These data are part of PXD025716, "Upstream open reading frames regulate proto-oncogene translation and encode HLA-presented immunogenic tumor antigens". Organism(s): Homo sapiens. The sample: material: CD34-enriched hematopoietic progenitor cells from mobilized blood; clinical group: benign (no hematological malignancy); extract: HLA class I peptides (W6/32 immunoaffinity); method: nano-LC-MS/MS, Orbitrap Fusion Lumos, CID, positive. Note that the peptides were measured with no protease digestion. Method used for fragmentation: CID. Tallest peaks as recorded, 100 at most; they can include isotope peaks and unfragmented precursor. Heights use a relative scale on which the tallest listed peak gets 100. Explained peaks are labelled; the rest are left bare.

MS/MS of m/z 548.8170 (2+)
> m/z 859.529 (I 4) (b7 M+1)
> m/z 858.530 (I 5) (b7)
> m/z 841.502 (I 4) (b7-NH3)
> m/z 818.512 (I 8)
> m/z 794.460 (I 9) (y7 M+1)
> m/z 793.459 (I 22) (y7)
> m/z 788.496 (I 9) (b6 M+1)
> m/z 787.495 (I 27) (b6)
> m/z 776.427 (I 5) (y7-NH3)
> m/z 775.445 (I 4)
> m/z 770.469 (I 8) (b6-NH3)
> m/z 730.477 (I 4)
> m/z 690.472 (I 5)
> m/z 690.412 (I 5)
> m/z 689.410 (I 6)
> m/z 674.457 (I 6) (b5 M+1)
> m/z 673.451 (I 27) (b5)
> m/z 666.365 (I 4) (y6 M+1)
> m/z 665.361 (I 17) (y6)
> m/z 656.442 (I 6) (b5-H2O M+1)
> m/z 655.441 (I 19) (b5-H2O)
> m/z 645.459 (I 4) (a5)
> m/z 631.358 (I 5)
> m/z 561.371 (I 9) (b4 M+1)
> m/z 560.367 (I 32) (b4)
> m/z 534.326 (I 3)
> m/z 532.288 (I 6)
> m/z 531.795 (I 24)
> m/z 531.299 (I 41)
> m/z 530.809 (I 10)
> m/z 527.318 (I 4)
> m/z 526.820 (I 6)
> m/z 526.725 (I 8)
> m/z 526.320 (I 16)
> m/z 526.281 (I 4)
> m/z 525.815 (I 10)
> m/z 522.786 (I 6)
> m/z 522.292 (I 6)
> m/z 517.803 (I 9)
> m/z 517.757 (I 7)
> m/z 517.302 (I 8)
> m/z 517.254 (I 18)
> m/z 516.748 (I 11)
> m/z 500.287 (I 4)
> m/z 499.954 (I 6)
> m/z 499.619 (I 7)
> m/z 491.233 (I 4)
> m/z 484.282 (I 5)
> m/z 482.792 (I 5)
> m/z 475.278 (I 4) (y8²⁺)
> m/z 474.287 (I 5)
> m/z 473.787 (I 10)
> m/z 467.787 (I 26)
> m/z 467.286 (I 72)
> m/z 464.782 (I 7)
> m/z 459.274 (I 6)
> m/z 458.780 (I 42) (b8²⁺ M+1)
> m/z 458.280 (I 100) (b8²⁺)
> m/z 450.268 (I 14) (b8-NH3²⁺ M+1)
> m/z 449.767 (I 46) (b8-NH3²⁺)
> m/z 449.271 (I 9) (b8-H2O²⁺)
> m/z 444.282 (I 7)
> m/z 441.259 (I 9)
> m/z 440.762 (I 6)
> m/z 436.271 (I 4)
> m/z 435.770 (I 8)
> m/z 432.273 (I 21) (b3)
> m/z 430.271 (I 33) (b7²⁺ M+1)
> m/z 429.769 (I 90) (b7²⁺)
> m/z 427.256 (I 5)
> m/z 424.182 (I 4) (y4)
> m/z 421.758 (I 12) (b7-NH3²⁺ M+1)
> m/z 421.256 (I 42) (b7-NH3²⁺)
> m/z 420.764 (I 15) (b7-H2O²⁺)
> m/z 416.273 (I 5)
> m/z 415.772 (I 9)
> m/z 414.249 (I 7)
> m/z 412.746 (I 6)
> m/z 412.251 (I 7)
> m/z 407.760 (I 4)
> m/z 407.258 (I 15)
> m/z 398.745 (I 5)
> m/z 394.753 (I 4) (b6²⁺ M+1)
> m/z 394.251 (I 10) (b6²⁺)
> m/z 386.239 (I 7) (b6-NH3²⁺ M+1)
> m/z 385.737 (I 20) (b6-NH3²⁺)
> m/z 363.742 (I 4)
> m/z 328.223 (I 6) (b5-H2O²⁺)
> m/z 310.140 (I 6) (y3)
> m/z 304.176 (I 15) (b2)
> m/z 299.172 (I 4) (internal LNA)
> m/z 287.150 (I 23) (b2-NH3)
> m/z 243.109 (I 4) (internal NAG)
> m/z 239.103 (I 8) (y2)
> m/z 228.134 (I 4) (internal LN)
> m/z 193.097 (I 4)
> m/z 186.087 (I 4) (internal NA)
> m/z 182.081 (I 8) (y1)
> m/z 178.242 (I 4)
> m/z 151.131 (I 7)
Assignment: FRKKLNAGY (99%)
Monoisotopic mass: 1095.6189 Da; Error: +0.5 ppm; Intensity explained: 60%; Cleavages seen: 8 of 8; Precursor neutral mass: 1095.619 Da